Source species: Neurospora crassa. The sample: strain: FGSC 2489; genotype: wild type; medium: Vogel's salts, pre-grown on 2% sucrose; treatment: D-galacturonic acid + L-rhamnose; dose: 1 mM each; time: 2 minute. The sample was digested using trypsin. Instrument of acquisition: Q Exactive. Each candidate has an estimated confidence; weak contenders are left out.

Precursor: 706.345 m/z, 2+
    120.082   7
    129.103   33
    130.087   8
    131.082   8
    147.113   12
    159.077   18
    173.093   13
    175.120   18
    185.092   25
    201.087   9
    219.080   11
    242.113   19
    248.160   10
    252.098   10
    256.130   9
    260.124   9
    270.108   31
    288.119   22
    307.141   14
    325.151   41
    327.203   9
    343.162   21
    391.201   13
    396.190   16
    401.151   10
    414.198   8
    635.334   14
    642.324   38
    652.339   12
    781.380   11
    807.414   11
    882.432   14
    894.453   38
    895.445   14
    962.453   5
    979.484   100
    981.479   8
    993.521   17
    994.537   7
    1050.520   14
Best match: EASMVSTASSNVTK
Conf.: strong
PTMs: none; Elemental formula: C56H98N16O24S; Monoisotopic mass: 1410.6661 Da; Bonds covered: 8 of 13; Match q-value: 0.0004; From protein: Calcium/calmodulin-dependent protein kinase type I (camk-2, Q7RVS8); Measured neutral mass: 1410.675 Da; Order not shown by the fragments: E1-A2, T7-A8, S9-V12
Identified fragments: 129.103 = y1-H2O, 130.087 = y1-NH3, 147.113 = y1, 173.093 = a2, 201.087 = b2, 248.160 = y2, 260.124 = a3, 270.108 = b3-H2O, 288.119 = b3, 401.151 = b4-H2O, 635.334 = y6, 807.414 = y8, 894.453 = y9, 993.521 = y10
Likely co-fragmented peptide: SATTAPTEYTNVR [z=2] - 159.077 = b2, 175.120 = y1, 652.339 = y5, 781.380 = y6, 882.432 = y7, 979.484 = y8, 1050.520 = y9